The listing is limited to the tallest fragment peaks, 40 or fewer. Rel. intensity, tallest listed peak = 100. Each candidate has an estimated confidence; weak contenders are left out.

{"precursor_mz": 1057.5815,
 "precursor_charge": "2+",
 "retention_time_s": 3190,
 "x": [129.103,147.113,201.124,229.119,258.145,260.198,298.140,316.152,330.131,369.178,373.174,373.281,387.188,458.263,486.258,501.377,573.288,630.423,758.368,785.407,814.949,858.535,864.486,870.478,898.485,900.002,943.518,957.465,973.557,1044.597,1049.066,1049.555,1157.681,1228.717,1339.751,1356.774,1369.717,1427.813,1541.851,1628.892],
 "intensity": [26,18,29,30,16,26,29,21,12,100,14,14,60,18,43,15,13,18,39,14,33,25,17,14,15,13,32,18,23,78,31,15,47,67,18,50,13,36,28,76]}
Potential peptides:
* DISAVSNAQAIADEVEKILK [very strong]
Modifications: none | Calculated monoisotopic mass: 2113.1267 Da | Mass error: +10.3 ppm | Explained intensity: 92% | Bond coverage: 17 of 19 | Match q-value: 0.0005 | Protein's organism: Methanococcus maripaludis | Neutral mass: 2113.148 Da | Peptide ends: one end was not made by the enzyme | Residues whose order the peaks leave open: D1-I2, E14-V15
Interpreted peaks: y1 147.113, y2 260.198, y3 373.281, y4 501.377, y5 630.423, y7 858.535, y8 973.557, y9 1044.597, y10 1157.681, y11 1228.717, y12 1356.774, y13 1427.813, y14 1541.851, y15 1628.892, y15²⁺ 814.949, y16²⁺ 864.486, y17²⁺ 900.002, y18²⁺ 943.518, b2 229.119, b3 316.152, b4 387.188, b5 486.258, b6 573.288, b8 758.368, b10 957.465, y1-H2O 129.103, y12-NH3 1339.751, b3-H2O 298.140, b4-H2O 369.178, a2 201.124, a5 458.263, parent-NH3²⁺ 1049.066, int. EK 258.145

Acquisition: Species in the dataset: Nitratidesulfovibrio vulgaris str. Hildenborough and Methanococcus maripaludis S2. Experimental condition: treatment: monoculture; material: whole cells; medium: CCMA medium, anaerobic, 37 °C; time: stationary phase. The protein sample was treated with trypsin for digestion. Fragment spectra were generated by HCD and measured on Orbitrap Exploris 480.